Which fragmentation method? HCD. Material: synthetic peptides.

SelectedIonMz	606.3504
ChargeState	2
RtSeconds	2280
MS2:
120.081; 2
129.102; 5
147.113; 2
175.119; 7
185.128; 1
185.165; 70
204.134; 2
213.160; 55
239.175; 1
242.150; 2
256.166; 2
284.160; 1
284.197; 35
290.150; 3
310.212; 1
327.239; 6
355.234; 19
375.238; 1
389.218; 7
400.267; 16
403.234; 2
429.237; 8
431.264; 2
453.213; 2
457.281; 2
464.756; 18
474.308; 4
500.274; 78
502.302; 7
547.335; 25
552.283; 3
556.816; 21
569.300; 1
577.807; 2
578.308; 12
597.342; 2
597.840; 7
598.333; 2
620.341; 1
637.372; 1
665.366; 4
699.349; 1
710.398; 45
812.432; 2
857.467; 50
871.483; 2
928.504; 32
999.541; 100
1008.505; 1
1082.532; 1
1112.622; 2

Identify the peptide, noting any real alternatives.
VIAAFYFPKR - 99%

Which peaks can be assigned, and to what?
{"y8": 999.541, "y8++": 500.274, "a2": 185.165, "b2": 213.160, "y6": 857.467, "y5": 710.398, "b3": 284.197, "y7": 928.504, "y4": 547.335, "y9++": 556.816, "b4": 355.234, "y7++": 464.756, "y3": 400.267, "y6++": 429.237, "y1": 175.119, "b5": 502.302, "prec-NH3++": 597.840, "a4": 327.239, "a5": 474.308, "b6": 665.366, "internal AAF": 290.150, "internal IAA": 256.166, "prec-H2O++": 597.342, "y9": 1112.622, "internal IAAF": 403.234, "b7": 812.432, "immonium F": 120.081, "internal AAFY": 453.213, "a6": 637.372, "internal IA": 185.128}

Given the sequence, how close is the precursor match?
Calculated m/z: 606.3504; error: 0.0 ppm.

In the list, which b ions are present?
b2, b3, b4, b5, b6 and b7.

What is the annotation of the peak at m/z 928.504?
The ion y7 gives the peak at m/z 928.504; it corresponds to the last 7 residues (AFYFPKR), charge 1+.